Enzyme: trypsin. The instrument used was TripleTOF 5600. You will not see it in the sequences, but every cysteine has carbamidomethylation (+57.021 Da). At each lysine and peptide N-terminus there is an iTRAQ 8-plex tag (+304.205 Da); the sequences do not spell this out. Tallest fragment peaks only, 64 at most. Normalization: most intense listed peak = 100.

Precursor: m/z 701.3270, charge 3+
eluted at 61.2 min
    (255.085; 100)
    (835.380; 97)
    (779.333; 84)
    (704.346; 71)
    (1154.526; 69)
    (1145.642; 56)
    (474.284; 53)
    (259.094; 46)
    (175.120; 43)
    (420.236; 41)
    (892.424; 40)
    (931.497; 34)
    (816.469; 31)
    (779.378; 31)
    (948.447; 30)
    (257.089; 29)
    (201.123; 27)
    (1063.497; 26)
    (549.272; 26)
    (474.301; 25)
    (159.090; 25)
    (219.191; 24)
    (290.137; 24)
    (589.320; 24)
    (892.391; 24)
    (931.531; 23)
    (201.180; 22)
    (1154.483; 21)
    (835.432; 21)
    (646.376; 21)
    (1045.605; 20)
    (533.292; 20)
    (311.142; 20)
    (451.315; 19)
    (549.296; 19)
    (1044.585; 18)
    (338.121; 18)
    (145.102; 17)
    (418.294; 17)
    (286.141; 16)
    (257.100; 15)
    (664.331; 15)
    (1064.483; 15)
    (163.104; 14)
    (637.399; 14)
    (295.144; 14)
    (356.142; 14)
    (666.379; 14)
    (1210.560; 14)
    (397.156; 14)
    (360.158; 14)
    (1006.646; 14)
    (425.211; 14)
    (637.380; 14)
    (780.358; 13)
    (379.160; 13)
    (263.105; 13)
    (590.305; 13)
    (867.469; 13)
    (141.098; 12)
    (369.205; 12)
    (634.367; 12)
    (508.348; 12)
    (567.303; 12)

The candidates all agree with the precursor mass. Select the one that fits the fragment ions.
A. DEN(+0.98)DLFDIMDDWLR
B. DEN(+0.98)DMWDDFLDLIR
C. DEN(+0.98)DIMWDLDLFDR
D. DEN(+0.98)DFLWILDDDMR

Choice A (DEN(+0.98)DLFDIMDDWLR). The number of matched b and y ions is 13 for A, 4 for B, 6 for C and 5 for D.

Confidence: 0.95
Assigned peaks: y1+ +R (175.120), y3+ +WL (474.284), y4+ +D (589.320), y5+ +D (704.346), y6+ +M (835.380), y7+ +I (948.447), y8+ +D (1063.497), y9+ +F (1210.560), b1+ +D (420.236), b2+ +E (549.272), b4+ +N(+0.98)D (779.333), b5+ +L (892.424), b7+ +FD (1154.526), int(DIM) (360.158), imm W (159.090)